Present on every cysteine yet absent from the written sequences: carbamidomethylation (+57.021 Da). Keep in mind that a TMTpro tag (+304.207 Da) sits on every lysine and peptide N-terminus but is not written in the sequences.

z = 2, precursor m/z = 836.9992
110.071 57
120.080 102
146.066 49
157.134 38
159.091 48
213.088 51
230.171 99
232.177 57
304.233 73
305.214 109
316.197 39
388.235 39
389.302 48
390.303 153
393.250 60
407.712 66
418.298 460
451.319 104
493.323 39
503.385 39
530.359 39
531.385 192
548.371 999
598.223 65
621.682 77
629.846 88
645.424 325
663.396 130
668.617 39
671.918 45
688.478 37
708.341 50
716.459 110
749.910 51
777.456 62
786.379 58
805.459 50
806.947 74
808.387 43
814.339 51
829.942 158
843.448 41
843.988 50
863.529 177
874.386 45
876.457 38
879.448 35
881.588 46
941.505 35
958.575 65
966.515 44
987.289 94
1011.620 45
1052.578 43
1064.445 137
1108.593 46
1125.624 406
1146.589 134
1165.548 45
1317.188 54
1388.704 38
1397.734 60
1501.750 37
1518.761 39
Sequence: LLNAFFDPK (prob. 99%)
Modifications: only the fixed ones
Precursor mass error: -0.4 ppm
Backbone bonds with an ion: 8 of 8
Precursor neutral mass: 1671.984 Da
Residues whose order the peaks leave open: none
Fragment ions:
548.371 y2
418.298 b1
1125.624 b7
645.424 b3
531.385 b2
863.529 b5
390.303 a1
663.396 y3
716.459 b4
305.214 intact tag
451.319 y1
120.080 imm(F)
213.088 DP internal
1108.593 b7-NH3
530.359 y2-H2O
503.385 a2

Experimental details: Material from Homo sapiens was analysed. Conditions of this sample: run type: fraction series; material: spinal cord tissue; extract: high-pH reversed-phase peptide fraction; fraction: 43. Digest: trypsin. The measurements used Orbitrap Astral as the mass spectrometer and HCD for fragmentation.